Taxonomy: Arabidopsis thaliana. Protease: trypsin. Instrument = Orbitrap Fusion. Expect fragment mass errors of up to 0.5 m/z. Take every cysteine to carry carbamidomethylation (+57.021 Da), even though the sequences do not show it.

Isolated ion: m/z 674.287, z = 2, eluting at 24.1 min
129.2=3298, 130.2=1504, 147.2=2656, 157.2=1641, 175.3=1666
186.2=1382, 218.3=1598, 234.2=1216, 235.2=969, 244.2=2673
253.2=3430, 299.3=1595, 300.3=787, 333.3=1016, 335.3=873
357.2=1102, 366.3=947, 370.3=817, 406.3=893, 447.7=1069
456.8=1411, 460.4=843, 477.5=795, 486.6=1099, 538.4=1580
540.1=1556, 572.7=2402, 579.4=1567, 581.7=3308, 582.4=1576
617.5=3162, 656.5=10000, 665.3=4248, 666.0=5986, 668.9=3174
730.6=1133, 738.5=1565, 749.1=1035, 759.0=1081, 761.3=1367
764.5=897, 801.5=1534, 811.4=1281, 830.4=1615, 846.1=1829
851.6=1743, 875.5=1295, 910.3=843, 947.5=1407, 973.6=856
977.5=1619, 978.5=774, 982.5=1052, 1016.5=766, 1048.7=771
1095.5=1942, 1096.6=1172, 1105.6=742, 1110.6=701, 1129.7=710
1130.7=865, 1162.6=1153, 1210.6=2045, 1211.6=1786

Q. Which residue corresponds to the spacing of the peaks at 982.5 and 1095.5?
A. Subtraction gives 113.0, which matches the residue mass of leucine or isoleucine (L/I) (113.1).

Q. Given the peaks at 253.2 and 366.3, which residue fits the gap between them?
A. Taking the difference yields 113.1, in agreement with leucine or isoleucine (L/I), residue mass 113.1.

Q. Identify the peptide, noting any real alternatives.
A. HDIEDCGWTSK
Conf.: confident, 99%

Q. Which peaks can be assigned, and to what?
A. 147.2 -> y1+; 234.2 -> y2+; 335.3 -> y3+; 738.5 -> y6+; 982.5 -> y8+; 1095.5 -> y9+; 1210.6 -> y10+; 253.2 -> b2+; 366.3 -> b3+; 129.2 -> y1-H2O+; 477.5 -> b4-H2O+; 665.3 -> precursor-H2O++; 1211.6 -> y10+ isotope